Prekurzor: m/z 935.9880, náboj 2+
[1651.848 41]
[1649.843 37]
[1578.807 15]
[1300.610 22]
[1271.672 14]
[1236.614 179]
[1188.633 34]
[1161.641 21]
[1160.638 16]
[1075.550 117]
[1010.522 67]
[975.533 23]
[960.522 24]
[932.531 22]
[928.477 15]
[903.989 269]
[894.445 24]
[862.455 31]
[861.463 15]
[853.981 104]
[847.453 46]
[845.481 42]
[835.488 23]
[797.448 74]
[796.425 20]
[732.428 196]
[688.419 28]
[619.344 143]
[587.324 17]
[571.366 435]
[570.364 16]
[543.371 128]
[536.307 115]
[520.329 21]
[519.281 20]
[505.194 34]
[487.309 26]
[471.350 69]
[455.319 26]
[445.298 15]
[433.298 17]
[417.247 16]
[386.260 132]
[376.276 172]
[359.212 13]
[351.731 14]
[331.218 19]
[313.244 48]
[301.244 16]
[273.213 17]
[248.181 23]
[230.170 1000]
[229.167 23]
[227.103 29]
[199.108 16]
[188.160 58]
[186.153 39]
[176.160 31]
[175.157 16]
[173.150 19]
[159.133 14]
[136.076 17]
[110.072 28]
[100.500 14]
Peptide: [TMT6plex]-LK[Succinyl]PEYDIM[Oxidation]C[Carbamidomethyl]K[TMT6plex]
Match probability: 0.90
Next best: -
Elemental formula: C77[13C]8H137N15[15N]2O25S2; Bond coverage: 6 of 9; Protein: Obg-like ATPase 1 (Ola1, Q9CZ30); Position in protein: 179-188; Precursor neutral mass: 1869.961 Da; Order taken from the database: L1-K2, P3-Y5
Fragment matches:
- y1, 376.276
- y2, 536.307
- y4, 796.425
- y8, 1300.610
- b2, 571.366
- b5, 960.522
- b6, 1075.550
- b7, 1188.633
- y2-NH3, 519.281
- y3-CH4SO, 619.344
- y4-CH4SO, 732.428
- y5-CH4SO, 847.453
- y6-CH4SO, 1010.522
- y8-CH4SO, 1236.614
- b8-CH4SO, 1271.672
- a2, 543.371
- a5, 932.531
- a7, 1160.638
- precursor-CH4SO++, 903.989
- PEYD internal, 505.194
- Y immonium, 136.076
- intact tag, 230.170
- a7 isotope, 1161.641

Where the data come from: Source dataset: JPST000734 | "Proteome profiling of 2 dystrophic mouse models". Source organism: Mus musculus. Experimental condition: strain: C57BL/6 background; material: tibialis anterior muscle; health: mixed: healthy and Duchenne muscular dystrophy models; multiplexed genotypes: wild type, mdx, mdx52 (3 mice each); fraction: IEF fraction 28. The proteins were cleaved with trypsin. Data were collected with HCD fragmentation on Q Exactive.